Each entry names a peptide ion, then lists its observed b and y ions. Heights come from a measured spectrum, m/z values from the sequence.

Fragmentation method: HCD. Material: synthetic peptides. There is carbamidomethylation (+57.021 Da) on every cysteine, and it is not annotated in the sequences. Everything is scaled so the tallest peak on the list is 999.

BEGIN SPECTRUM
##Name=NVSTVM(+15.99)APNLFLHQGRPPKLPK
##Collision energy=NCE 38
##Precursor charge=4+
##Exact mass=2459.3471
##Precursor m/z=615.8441
Ion m/z|relative abundance|label
1270.774|185|y11
1157.690|240|y10
1020.631|196|y9
980.551|293|y17^2+
907.033|357|y16^2+
892.573|232|y8
871.515|959|y15^2+
765.967|108|y13^2+
709.425|250|y12^2+
679.450|218|y6
635.891|166|y11^2+
581.346|146|y15^3+
579.349|139|y10^2+
357.250|129|y3
301.151|120|b3
244.166|999|y2
214.119|680|b2
147.113|665|y1
END SPECTRUM

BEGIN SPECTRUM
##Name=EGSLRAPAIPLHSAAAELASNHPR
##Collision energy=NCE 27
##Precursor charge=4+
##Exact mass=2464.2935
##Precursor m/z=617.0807
Ion m/z|relative abundance|label
1242.695|12|b12
1223.613|23|y12
1136.581|16|y11
1105.636|149|b11
1065.544|17|y10
1029.042|42|b21^2+
994.506|36|y9
972.021|20|b20^2+
928.505|61|b19^2+
923.469|37|y8
895.500|674|b9
892.986|180|b18^2+
842.450|10|y16^2+
836.444|888|b17^2+
794.427|119|y7
785.908|633|y15^2+
782.416|397|b8
779.424|22|y23^3+
771.923|230|b16^2+
764.401|96|b23^3+
760.417|19|y22^3+
737.381|122|y14^2+
736.404|131|b15^2+
732.050|55|b22^3+
731.406|10|y21^3+
700.886|40|b14^2+
686.364|9|b21^3+
681.343|856|y6
680.839|488|y13^2+
665.367|71|b13^2+
648.350|50|b20^3+
641.678|7|y19^3+
621.851|191|b12^2+
619.339|8|b19^3+
614.326|35|b6
612.310|435|y12^2+
610.306|716|y5
595.660|18|b18^3+
568.794|90|y11^2+
561.969|37|y16^3+
557.965|20|b17^3+
553.322|14|b11^2+
543.289|22|b5
533.275|53|y10^2+
524.274|999|y15^3+
523.274|183|y4
497.757|27|y9^2+
496.780|134|b10^2+
491.923|8|y14^3+
462.238|21|y8^2+
454.229|311|y13^3+
448.253|109|b9^2+
409.231|148|y3
397.717|207|y7^2+
391.711|54|b8^2+
356.193|10|b7^2+
341.175|171|y6^2+
332.174|12|y9^3+
305.656|145|y5^2+
274.103|8|b3
272.172|356|y2
262.140|34|y4^2+
205.119|47|y3^2+
187.071|12|b2
175.119|48|y1
137.082|7|y3^3+
END SPECTRUM

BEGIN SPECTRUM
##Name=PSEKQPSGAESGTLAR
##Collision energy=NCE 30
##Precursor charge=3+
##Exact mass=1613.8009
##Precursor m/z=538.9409
Ion m/z|relative abundance|label
1045.527|314|y11
948.474|111|y10
882.432|89|b9
861.442|343|y9
804.421|126|y8
759.381|546|y15^2+
754.373|80|b7
733.384|460|y7
715.865|108|y14^2+
667.341|68|b6
651.344|130|y13^2+
628.791|63|b13^2+
604.341|999|y6
587.297|66|y12^2+
570.288|290|b5
549.757|144|b11^2+
523.267|387|y11^2+
517.309|548|y5
506.241|364|b10^2+
460.288|135|y4
442.230|225|b4
441.719|248|b9^2+
406.201|61|b8^2+
377.690|177|b7^2+
359.240|132|y3
334.174|36|b6^2+
302.674|67|y6^2+
246.156|84|y2
185.092|197|b2
175.119|136|y1
END SPECTRUM

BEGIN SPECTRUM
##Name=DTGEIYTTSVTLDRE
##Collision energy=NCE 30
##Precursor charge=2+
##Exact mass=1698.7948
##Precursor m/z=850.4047
Ion m/z|relative abundance|label
1483.728|31|y13
1426.706|20|y12
1297.663|290|y11
1184.579|999|y10
1021.516|639|y9
920.468|384|y8
881.389|9|b8
819.421|310|y7
780.341|30|b7
732.389|139|y6
679.293|63|b6
633.320|332|y5
592.793|8|y10^2+
532.273|104|y4
516.230|238|b5
419.188|106|y3
403.146|946|b4
304.162|198|y2
274.103|104|b3
217.082|245|b2
148.060|7|y1
END SPECTRUM

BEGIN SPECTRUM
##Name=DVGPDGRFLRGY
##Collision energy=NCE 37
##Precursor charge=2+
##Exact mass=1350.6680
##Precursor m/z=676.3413
Ion m/z|relative abundance|label
1137.580|9|y10
983.506|6|y8
957.479|66|b9
868.479|24|y7
844.395|16|b8
697.326|25|b7
655.356|212|y5
618.828|999|y11^2+
585.804|13|b11^2+
569.294|157|y10^2+
557.294|74|b10^2+
540.783|38|y9^2+
508.288|61|y4
479.243|74|b9^2+
434.743|892|y7^2+
406.232|14|y6^2+
395.204|60|y3
369.177|7|b4
272.124|36|b3
239.103|83|y2
215.103|139|b2
182.081|77|y1
END SPECTRUM

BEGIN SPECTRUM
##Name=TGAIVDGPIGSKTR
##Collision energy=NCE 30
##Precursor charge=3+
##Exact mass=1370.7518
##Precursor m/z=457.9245
Ion m/z|relative abundance|label
1029.569|155|y10
930.500|549|y9
815.473|442|y8
758.452|211|y7
661.399|169|y6
635.859|102|y13^2+
607.349|83|y12^2+
571.830|214|y11^2+
548.315|763|y5
515.288|792|y10^2+
491.294|122|y4
465.754|723|y9^2+
408.240|999|y8^2+
404.262|46|y3
379.730|311|y7^2+
343.198|102|b4
331.203|15|y6^2+
276.167|60|y2
274.661|31|y5^2+
230.114|684|b3
175.119|66|y1
159.076|816|b2
END SPECTRUM

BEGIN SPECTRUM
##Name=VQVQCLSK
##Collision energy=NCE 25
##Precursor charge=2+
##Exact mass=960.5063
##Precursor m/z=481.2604
Ion m/z|relative abundance|label
862.445|98|y7
815.408|5|b7
734.387|999|y6
728.376|9|b6
635.318|222|y5
615.292|6|b5
507.260|96|y4
455.261|8|b4
431.726|127|y7^2+
367.697|16|y6^2+
347.229|23|y3
327.203|65|b3
318.163|10|y5^2+
234.145|63|y2
228.134|598|b2
147.113|30|y1
END SPECTRUM

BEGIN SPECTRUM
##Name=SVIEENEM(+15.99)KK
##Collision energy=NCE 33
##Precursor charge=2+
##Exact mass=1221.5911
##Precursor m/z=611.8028
Ion m/z|relative abundance|label
1036.498|647|y8
923.414|911|y7
794.371|540|y6
665.329|267|y5
568.287|60|y9^2+
551.286|85|y4
518.753|736|y8^2+
462.211|179|y7^2+
429.234|44|b4
422.243|164|y3
397.689|49|y6^2+
300.192|174|b3
275.208|95|y2
187.108|999|b2
147.113|112|y1
END SPECTRUM

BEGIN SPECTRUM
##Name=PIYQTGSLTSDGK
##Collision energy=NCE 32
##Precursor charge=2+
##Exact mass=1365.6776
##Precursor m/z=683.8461
Ion m/z|relative abundance|label
1269.632|106|y12
1156.548|833|y11
993.485|264|y10
865.426|722|y9
764.378|413|y8
707.357|126|y7
620.325|101|y6
603.314|81|b5
578.778|39|y11^2+
507.241|322|y5
502.266|136|b4
406.193|240|y4
374.207|221|b3
319.161|89|y3
211.144|999|b2
204.134|322|y2
147.113|165|y1
END SPECTRUM

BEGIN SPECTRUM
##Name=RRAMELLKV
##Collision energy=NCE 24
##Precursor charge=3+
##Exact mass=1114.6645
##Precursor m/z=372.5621
Ion m/z|relative abundance|label
870.498|29|b7
757.414|42|b6
499.800|999|b8^2+
435.753|911|b7^2+
379.211|268|b6^2+
322.668|156|b5^2+
246.181|61|y2
118.086|218|y1
END SPECTRUM

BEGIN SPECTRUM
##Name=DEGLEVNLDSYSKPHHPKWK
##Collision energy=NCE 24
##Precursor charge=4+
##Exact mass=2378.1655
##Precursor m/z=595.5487
Ion m/z|relative abundance|label
983.003|281|y16^2+
918.481|421|y15^2+
868.947|762|y14^2+
811.926|336|y13^2+
757.336|108|b7
755.387|999|y19^3+
755.383|999|y12^2+
712.373|771|y18^3+
697.870|580|y11^2+
655.671|413|y16^3+
654.354|115|y10^2+
612.657|175|y15^3+
579.634|193|y14^3+
572.822|105|y9^2+
558.340|170|y4
544.225|130|b5
415.182|103|b4
348.203|68|y5^2+
333.192|114|y2
302.098|637|b3
245.077|825|b2
147.113|194|y1
END SPECTRUM

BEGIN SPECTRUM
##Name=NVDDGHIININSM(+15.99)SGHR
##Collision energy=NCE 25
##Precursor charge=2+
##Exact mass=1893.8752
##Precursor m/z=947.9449
Ion m/z|relative abundance|label
1720.771|132|b16
1681.771|32|y15
1451.717|43|y13
1394.696|38|y12
1292.623|34|b12
1257.637|435|y11
1205.591|119|b11
1144.553|999|y10
1091.548|286|b10
1031.469|864|y9
978.464|222|b9
917.426|190|y8
890.923|74|y16^2+
864.421|662|b8
841.389|592|y15^2+
804.342|479|y7
783.876|647|y14^2+
751.337|928|b7
726.362|937|y13^2+
697.852|354|y12^2+
690.299|140|y6
638.253|723|b6
603.267|30|y5
456.231|103|y4
369.199|58|y3
312.178|70|y2
214.119|69|b2
175.119|231|y1
END SPECTRUM